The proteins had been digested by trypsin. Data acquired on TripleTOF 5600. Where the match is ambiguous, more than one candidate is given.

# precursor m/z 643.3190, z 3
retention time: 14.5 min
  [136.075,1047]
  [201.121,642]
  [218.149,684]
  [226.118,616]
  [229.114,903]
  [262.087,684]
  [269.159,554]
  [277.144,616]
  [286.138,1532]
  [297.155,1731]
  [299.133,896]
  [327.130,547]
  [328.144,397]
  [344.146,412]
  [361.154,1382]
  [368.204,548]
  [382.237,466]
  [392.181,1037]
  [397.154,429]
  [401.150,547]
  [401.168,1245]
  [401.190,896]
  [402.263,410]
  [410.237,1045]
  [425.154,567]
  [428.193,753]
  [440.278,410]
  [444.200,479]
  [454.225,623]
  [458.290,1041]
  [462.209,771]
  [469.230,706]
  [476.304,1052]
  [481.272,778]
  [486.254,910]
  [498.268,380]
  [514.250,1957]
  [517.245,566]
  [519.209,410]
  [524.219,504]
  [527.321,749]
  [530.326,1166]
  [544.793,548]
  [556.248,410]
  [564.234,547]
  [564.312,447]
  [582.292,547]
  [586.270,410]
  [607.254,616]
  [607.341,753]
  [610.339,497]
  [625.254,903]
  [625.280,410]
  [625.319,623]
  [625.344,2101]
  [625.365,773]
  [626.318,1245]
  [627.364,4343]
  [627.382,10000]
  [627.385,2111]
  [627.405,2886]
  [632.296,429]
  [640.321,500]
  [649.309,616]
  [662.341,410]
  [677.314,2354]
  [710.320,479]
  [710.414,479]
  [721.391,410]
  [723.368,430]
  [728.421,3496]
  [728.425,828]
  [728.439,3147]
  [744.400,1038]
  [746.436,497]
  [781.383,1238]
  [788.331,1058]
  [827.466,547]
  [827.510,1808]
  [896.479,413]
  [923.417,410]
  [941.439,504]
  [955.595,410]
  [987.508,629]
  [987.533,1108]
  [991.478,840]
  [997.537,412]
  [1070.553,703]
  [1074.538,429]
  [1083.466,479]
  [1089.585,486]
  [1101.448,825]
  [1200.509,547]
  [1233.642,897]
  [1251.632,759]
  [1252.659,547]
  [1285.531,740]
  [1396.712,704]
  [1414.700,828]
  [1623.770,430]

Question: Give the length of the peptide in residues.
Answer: 18 residues.

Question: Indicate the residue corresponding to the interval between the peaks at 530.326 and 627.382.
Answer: The observed gap, 97.056, agrees with the residue mass of proline (P), 97.053.

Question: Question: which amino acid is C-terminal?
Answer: Lysine (K)

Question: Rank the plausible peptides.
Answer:
1. GDIDLYYTC(cam)VTPGAAIAK, firm

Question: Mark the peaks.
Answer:
y2 218.149
y4 402.263
y6 530.326
y7 627.382
y8 728.425
y9 827.510
y10 987.533
y11^2 544.793
y12 1251.632
y12^2 626.318
y13 1414.700
b3 286.138
b4 401.168
b5 514.250
b6 677.314
b8 941.439
b9 1101.448
b10 1200.509
y2-NH3 201.121
y8-H2O 710.414
y11-H2O 1070.553
y12-H2O 1233.642
y13-H2O 1396.712
b8-H2O 923.417
b9-H2O 1083.466
a5 486.254
internal PGA 226.118
internal PGAA 297.155
internal DID 344.146
internal TC(cam)V 361.154
internal DLY 392.181
internal PGAAI 410.237
internal PGAAIA 481.272
internal YTC(cam)V 524.219
imm(Y) 136.075